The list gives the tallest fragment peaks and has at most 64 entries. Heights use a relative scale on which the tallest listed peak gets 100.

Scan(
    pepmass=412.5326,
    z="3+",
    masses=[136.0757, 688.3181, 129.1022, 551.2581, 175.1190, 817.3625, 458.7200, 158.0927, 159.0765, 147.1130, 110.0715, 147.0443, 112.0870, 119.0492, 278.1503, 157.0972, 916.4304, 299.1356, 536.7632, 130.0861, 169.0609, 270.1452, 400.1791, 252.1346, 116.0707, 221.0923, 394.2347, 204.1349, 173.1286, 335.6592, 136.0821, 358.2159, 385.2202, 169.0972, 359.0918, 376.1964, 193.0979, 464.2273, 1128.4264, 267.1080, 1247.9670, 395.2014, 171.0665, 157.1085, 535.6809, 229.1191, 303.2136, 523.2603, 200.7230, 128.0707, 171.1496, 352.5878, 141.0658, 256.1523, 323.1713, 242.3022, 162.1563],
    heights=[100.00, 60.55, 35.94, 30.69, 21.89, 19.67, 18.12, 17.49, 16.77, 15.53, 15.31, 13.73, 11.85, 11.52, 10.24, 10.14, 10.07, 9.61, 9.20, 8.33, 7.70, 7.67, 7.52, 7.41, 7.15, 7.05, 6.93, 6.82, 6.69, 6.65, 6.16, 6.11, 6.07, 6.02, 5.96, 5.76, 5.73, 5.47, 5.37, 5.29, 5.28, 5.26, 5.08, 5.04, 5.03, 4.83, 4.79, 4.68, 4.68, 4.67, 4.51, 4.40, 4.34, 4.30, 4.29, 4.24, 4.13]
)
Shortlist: {"YGVVEHSGTMR": 0.99}
PTMs: none
Formula: C52H82N16O17S
Precursor mass error: -0.4 ppm
Matched intensity: 66%
From protein: Ubiquitin carboxyl-terminal hydrolase 16 (USP16, Q9Y5T5)
Protein's organism: Homo sapiens
Neutral mass: 1234.576 Da
Specificity: one end was not made by the enzyme
Annotation:
y1 +R: 175.12
y4 +GTM: 464.23
y5 +S: 551.26
y6 +H: 688.32
y7 +E: 817.36
y8 +V: 916.43
y8^2+: 458.72
y10^2+ +GV: 536.76
b2 +YG: 221.09
y1-H2O: 157.11
y1-NH3: 158.09
y6-H2O^2+: 335.66
y7-H2O^2+: 400.18
a2: 193.10
internal-GV-CO: 129.10
internal-GT-H2O: 141.07
internal-GV: 157.10
internal-GT: 159.08
internal-VE: 229.12
internal-EH: 267.11
Imm-H: 110.07
Imm-R-NH3: 112.09
Imm-Y: 136.08

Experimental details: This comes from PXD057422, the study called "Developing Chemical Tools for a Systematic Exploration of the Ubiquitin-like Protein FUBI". Sample from Homo sapiens. Sample conditions: strain: HEK293T; material: cell lysate pulldown; extract: neutravidin affinity pulldown. The sample was digested using trypsin. The experiment used Orbitrap Exploris 480 as its mass spectrometer. The software merged each recognised isotope cluster into one peak at charge 1.